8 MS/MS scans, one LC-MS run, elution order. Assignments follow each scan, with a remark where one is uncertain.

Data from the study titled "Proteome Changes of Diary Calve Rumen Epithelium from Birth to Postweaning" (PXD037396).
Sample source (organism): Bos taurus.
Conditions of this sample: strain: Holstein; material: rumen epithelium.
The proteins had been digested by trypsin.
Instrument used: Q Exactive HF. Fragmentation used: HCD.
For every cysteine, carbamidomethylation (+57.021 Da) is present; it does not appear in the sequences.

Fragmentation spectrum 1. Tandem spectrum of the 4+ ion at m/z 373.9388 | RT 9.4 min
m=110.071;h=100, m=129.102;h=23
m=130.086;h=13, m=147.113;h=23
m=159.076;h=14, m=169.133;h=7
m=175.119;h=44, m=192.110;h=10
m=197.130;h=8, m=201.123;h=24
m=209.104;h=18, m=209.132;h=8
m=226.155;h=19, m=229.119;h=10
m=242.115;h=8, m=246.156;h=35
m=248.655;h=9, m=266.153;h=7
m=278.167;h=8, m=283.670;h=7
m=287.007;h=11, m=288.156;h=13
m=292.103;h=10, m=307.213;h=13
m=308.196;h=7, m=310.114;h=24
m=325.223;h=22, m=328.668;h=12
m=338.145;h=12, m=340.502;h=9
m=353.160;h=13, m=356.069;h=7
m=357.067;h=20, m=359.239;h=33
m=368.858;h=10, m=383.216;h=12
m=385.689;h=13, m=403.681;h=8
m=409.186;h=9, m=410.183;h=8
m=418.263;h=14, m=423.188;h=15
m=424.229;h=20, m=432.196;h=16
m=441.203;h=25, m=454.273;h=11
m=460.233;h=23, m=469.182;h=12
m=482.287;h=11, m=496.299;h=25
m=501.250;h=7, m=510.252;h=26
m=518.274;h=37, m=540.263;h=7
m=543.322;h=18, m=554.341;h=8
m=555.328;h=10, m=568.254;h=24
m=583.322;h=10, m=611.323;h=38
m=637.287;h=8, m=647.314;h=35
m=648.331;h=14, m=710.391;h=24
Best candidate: KPVTDAE[Dehydrated]NCHLAR (50%); alternatively KPVT[Dehydrated]DAENCHLAR (20%); alternatively KPVTD[Dehydrated]AENCHLAR (15%)
Same sequence; the site is what is uncertain.
Organism: Bos taurus
Peak labels for the first candidate: Imm-H at 110.071; y1 at 175.119; b2 at 226.155; y2 at 246.156; y4^2 at 248.655; b3-18 at 307.213; b3-17 at 308.196; b3 at 325.223; y5^2 at 328.668; y3 at 359.239; y6^2 at 385.689; y7-18^2 at 432.196; y7^2 at 441.203; y4 at 496.299

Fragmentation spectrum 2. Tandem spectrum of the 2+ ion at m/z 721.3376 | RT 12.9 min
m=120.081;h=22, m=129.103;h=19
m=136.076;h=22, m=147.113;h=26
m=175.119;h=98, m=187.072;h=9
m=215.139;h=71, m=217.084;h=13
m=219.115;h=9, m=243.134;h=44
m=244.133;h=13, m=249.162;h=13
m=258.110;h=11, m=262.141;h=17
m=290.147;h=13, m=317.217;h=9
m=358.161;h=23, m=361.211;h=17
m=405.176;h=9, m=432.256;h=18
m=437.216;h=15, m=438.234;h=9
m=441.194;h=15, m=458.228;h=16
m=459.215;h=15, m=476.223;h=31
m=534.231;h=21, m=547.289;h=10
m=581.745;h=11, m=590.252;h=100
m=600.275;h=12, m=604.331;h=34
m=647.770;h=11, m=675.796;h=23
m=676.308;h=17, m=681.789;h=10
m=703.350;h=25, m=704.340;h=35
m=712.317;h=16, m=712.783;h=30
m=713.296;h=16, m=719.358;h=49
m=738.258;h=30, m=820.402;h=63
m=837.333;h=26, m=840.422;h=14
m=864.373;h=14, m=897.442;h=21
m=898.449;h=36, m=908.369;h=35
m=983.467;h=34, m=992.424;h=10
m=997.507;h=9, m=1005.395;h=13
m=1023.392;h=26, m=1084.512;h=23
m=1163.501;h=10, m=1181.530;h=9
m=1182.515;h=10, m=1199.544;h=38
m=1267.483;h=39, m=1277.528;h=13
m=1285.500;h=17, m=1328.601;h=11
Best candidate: LEDTYTN[Deamidated]KDVDK (99%)
Formula: C61H96N14O26; Theoretical neutral mass: 1440.6620 Da; Matched intensity: 39%; Cleavages seen: 10 of 11; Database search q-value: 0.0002; Organism: Bos taurus; Residues the ladder does not order: K8-D9
Peak labels: y1-18 at 129.103; Imm-Y at 136.076; y1 at 147.113; a2 at 215.139; b2 at 243.134; y2-18 at 244.133; y2 at 262.141; b3 at 358.161; y3 at 361.211; b4-18 at 441.194; y4-18 at 458.228; b4 at 459.215; y10^2 at 600.275; y5 at 604.331; y6 at 719.358; y7 at 820.402; y8 at 983.467; y9 at 1084.512; b10-17 at 1163.501; y10-18 at 1181.530; y10-17 at 1182.515; y10 at 1199.544; y11 at 1328.601

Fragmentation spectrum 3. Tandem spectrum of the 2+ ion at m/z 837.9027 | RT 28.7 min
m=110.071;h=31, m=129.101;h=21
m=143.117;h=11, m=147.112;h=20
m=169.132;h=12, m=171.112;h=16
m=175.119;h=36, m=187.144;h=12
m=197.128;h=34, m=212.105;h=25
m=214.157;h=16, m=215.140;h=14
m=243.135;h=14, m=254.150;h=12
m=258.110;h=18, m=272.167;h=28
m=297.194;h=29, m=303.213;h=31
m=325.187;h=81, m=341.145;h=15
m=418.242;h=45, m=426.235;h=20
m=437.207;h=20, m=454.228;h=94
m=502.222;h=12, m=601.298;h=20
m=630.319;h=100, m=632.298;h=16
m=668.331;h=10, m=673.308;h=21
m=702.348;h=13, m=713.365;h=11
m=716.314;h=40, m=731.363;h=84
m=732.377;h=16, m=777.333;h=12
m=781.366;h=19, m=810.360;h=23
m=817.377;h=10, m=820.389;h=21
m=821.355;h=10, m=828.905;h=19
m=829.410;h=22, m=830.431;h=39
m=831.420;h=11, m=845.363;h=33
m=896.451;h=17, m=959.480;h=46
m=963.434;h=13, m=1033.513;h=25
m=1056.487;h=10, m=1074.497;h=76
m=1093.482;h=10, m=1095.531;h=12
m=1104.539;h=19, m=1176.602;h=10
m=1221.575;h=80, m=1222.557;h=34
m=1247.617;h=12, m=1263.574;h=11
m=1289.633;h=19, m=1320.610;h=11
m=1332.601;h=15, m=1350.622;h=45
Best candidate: [Delta:H(2)C(2)]-LGQEFDEVTPDDRK (85%)
Theoretical neutral mass: 1673.7897 Da; Matched intensity: 63%; Cleavages seen: 11 of 13; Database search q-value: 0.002; Organism: Bos taurus; Residues the ladder does not order: L1-G2, P10-D11
Peak labels: y1-18 at 129.101; y1 at 147.112; a2 at 169.132; b2 at 197.128; QE internal at 258.110; a3 at 297.194; y2 at 303.213; b3 at 325.187; y3 at 418.242; a4 at 426.235; b4-17 at 437.207; b4 at 454.228; b5 at 601.298; y5 at 630.319; y6-18 at 713.365; b6 at 716.314; y6 at 731.363; precursor-18^2 at 828.905; precursor-18^2+i at 829.410; y7 at 830.431; b7 at 845.363; y8 at 959.480; y9-18 at 1056.487; y9 at 1074.497; y10 at 1221.575; y11-18 at 1332.601; y11 at 1350.622

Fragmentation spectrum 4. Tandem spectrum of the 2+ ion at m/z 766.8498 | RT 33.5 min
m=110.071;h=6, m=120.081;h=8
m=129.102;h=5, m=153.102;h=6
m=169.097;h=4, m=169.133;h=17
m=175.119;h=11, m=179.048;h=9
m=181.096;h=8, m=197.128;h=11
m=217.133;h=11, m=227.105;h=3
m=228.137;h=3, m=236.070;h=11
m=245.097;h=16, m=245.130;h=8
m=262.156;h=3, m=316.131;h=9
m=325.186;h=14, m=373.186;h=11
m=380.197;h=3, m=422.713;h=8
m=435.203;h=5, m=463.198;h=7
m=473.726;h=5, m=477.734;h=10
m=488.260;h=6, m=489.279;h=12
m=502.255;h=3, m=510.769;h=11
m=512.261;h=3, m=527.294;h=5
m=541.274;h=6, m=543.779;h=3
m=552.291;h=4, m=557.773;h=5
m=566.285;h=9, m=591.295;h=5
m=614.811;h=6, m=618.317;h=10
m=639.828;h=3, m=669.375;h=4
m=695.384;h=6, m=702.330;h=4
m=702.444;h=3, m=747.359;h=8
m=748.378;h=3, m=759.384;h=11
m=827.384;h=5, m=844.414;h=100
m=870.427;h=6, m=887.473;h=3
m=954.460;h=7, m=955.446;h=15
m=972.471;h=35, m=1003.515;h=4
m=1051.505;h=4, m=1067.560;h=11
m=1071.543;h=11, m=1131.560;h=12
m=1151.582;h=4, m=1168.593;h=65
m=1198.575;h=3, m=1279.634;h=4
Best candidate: FLHNPAADQGFVGC (80%)
Peak labels: Imm-H at 110.071; Imm-F at 120.081; y1 at 179.048; y2 at 236.070; b4 at 512.261

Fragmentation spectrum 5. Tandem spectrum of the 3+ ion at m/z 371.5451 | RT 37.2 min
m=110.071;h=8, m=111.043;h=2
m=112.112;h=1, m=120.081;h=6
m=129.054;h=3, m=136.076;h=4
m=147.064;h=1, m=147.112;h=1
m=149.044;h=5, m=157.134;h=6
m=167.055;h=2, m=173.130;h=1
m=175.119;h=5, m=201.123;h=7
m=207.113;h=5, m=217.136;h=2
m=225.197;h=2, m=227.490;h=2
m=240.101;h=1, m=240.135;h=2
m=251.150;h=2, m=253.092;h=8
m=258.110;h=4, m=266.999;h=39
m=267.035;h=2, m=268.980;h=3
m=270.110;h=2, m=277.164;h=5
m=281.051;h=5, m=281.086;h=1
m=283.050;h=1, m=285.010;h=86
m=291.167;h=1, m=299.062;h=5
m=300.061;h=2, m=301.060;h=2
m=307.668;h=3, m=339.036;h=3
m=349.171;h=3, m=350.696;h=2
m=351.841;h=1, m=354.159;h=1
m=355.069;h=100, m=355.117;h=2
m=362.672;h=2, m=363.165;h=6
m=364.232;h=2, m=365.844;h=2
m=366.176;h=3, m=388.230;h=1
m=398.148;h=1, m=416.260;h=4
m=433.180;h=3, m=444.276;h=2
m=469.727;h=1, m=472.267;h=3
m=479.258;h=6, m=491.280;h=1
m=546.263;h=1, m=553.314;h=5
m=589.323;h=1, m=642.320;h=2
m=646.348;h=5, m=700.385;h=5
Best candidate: AIDLFHQIR (40%)
Peak labels: Imm-H at 110.071; Imm-F at 120.081; a2 at 157.134; y1 at 175.119; y4^2 at 277.164; y5^2 at 350.696; y3 at 416.260; y4 at 553.314; y5 at 700.385

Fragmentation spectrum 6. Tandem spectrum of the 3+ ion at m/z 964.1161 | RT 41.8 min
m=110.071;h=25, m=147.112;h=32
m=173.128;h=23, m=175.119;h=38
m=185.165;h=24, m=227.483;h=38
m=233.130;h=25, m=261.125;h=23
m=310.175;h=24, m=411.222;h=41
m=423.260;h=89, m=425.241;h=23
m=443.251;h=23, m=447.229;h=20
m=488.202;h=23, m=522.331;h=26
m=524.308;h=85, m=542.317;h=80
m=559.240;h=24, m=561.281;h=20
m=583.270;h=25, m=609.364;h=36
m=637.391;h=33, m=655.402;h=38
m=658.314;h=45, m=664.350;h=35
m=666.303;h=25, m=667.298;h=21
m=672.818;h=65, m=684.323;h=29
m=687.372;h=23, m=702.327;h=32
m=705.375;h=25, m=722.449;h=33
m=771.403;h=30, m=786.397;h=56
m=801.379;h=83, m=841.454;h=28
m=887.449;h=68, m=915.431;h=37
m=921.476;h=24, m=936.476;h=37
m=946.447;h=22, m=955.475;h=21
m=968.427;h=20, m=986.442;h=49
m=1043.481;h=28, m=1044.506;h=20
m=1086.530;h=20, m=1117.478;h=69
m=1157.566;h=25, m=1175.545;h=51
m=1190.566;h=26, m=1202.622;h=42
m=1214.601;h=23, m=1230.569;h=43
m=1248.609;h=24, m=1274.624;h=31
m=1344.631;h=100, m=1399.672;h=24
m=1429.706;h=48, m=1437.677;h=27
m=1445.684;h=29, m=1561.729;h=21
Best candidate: SSQHSLCSVMIVDTPGFQNPEQGGSAR as its M+1 isotope (90%)
Formula: C119H189N37O43S2; Theoretical neutral mass: 2888.3181 Da; Matched intensity: 29%; Cleavages seen: 11 of 26; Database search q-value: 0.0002; Organism: Bos taurus; Residues the ladder does not order: S1-V9, V12-D13, P15-G16, P20-Q22, G23-A26
Peak labels: Imm-H at 110.071; y1 at 175.119; y5 at 447.229; b10^2 at 559.240; y13^2 at 672.818; y8 at 801.379; y9 at 915.431; b9-18 at 968.427; b9 at 986.442; y10 at 1043.481; b10 at 1117.478; y11 at 1190.566; b11 at 1230.569; y13 at 1344.631; y14 at 1445.684

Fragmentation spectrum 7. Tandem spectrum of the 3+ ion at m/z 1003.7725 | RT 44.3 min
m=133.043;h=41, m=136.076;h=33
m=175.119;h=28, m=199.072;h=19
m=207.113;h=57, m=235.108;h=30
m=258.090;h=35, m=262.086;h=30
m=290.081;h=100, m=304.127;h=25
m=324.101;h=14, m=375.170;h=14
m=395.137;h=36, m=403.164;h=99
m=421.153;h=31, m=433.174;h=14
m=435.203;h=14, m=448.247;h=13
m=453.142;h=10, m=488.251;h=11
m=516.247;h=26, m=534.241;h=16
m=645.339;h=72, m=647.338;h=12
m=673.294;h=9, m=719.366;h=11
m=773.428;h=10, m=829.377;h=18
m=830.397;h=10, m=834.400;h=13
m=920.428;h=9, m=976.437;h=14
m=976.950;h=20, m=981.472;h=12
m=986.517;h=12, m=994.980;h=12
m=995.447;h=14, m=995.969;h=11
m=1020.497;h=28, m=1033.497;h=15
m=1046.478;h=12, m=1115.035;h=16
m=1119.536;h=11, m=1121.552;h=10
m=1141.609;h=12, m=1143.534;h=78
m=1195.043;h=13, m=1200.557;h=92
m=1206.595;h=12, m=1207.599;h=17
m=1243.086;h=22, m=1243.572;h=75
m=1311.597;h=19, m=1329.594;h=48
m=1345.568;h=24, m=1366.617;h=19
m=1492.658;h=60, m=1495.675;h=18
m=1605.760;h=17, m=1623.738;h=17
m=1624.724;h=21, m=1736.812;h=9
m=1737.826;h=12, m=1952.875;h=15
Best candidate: AYCEPCYINTLEQ[Deamidated]CSVCSKPIMER (55%); alternatively AYCEPCYIN[Deamidated]TLEQCSVCSKPIMER (45%)
Same sequence; the site is what is uncertain.
Organism: Bos taurus
Peak labels for the first candidate: Imm-C(cam) at 133.043; Imm-Y at 136.076; y1 at 175.119; a2 at 207.113; b2 at 235.108; b3 at 395.137; PCY internal at 421.153; y3 at 435.203; YCE internal at 453.142; PCYI internal at 534.241; y5 at 645.339; y6 at 773.428; y16^2 at 976.950; y8 at 1020.497; y17^2 at 1033.497; y18^2 at 1115.035; y19^2 at 1195.043; y10 at 1206.595; y10+i at 1207.599; y20^2 at 1243.572; y11 at 1366.617; y12 at 1495.675; y13 at 1624.724; y14 at 1737.826; y16 at 1952.875

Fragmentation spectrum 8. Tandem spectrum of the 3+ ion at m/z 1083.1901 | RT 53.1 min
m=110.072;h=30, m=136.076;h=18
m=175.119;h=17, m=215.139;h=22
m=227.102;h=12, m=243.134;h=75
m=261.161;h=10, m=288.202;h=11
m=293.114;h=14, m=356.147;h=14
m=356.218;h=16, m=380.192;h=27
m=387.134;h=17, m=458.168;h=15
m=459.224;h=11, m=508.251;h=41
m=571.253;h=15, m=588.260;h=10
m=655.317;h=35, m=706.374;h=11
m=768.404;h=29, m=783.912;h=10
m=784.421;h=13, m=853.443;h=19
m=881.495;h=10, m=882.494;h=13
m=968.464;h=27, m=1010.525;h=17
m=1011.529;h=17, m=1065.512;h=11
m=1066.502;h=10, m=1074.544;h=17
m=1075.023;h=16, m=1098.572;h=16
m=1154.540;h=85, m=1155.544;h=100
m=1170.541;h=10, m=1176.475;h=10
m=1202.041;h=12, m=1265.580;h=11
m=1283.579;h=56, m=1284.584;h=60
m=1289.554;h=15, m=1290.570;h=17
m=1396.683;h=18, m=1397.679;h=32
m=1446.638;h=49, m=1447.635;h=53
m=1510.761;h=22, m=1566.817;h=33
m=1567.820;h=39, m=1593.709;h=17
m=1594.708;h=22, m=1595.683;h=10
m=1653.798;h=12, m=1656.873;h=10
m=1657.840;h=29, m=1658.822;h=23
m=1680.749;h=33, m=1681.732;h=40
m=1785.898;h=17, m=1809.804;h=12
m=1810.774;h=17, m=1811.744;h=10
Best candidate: MGEDMHTIGFGIYEVPEELTGQTNIHLSK as its M+1 isotope (40%)
Peak labels: Imm-H at 110.072; Imm-Y at 136.076; y6^2 at 356.218; y14^2 at 783.912; y14^2+i at 784.421; y10 at 1098.572; b11 at 1176.475; b12 at 1289.554; y14 at 1566.817; y14+i at 1567.820; b15 at 1680.749